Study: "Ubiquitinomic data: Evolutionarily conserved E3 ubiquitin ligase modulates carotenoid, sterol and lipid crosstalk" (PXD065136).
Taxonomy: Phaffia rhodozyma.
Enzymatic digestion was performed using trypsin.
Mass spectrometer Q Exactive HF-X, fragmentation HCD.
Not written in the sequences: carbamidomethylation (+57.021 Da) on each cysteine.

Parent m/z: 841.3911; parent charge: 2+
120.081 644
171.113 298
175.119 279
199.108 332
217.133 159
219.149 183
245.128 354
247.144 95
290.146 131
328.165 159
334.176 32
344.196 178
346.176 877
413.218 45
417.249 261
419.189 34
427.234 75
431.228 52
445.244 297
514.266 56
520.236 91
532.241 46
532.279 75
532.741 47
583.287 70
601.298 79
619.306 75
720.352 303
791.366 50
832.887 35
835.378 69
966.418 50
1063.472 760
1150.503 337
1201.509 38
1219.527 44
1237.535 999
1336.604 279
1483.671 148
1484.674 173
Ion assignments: [(175.119, "y1+"), (290.146, "y2+"), (419.189, "y3+"), (520.236, "y4+"), (720.352, "y6+"), (835.378, "y7+"), (966.418, "y8+"), (532.241, "y9++"), (1150.503, "y10+"), (1237.535, "y11+"), (1336.604, "y12+"), (1483.671, "y13+"), (199.108, "b2+"), (346.176, "b3+"), (445.244, "b4+"), (532.279, "b5+"), (619.306, "b6+"), (1063.472, "b10+"), (1219.527, "y11-H2O+"), (328.165, "b3-H2O+"), (427.234, "b4-H2O+"), (514.266, "b5-H2O+"), (601.298, "b6-H2O+"), (171.113, "a2+"), (417.249, "a4+"), (217.133, "internal-PF-CO"), (219.149, "internal-FV-CO"), (245.128, "internal-PF"), (247.144, "internal-FV"), (334.176, "internal-FVS"), (344.196, "internal-PFV"), (431.228, "internal-PFVS"), (120.081, "F immonium"), (532.741, "y9++ iso1"), (1484.674, "y13+ iso1")]
Suggested sequence: TPFVSSPMDTVTEDR
Assignment confidence: confident
PTMs: none
Calculated monoisotopic mass: 1680.7665 Da
Bond coverage: 13 of 14
Source protein: Inosine-5'-monophosphate dehydrogenase (A0A0F7SXB9)
Location: 71-85
Measured neutral mass: 1680.768 Da
Residues the ladder does not order: T1-P2